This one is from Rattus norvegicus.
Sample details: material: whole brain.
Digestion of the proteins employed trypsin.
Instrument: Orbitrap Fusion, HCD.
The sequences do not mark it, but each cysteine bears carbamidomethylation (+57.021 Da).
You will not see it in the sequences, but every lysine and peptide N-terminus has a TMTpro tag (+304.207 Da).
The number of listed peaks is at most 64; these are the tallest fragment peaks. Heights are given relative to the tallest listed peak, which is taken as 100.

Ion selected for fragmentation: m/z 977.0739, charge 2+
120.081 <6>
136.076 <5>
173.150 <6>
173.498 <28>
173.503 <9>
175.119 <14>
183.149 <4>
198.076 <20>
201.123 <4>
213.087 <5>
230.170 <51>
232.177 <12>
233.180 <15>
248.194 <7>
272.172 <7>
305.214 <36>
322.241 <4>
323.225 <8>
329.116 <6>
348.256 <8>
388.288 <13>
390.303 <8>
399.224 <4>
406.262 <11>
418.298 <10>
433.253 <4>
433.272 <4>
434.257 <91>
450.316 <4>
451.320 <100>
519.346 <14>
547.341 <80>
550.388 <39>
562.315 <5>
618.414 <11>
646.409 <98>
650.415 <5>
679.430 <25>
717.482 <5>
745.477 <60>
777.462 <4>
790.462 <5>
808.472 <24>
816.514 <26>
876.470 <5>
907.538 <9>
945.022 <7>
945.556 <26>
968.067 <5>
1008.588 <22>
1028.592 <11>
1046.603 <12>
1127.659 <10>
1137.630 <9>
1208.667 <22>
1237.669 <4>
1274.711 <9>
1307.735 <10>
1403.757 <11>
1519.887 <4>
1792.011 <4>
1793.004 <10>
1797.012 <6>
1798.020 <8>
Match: ELVVAETVEEVK [confident]
Calculated monoisotopic mass: 1952.1327 Da
Share of listed intensity explained: 71%
Bonds covered: 11 of 11
Fragment assignments: 451.320 (y_1), 550.388 (y_2), 679.430 (y_3), 808.472 (y_4), 907.538 (y_5), 1008.588 (y_6), 1137.630 (y_7), 1208.667 (y_8), 1307.735 (y_9), 1519.887 (y_11), 434.257 (b_1), 547.341 (b_2), 646.409 (b_3), 745.477 (b_4), 816.514 (b_5), 945.556 (b_6), 1046.603 (b_7), 1274.711 (b_9), 1403.757 (b_10), 790.462 (y_4-H2O), 1028.592 (b_7-H2O), 1127.659 (b_8-H2O), 406.262 (a_1), 519.346 (a_2), 618.414 (a_3), 717.482 (a_4), 968.067 (precursor-H2O²⁺), 201.123 (TV internal), 399.224 (VVAE internal), 305.214 (whole tag)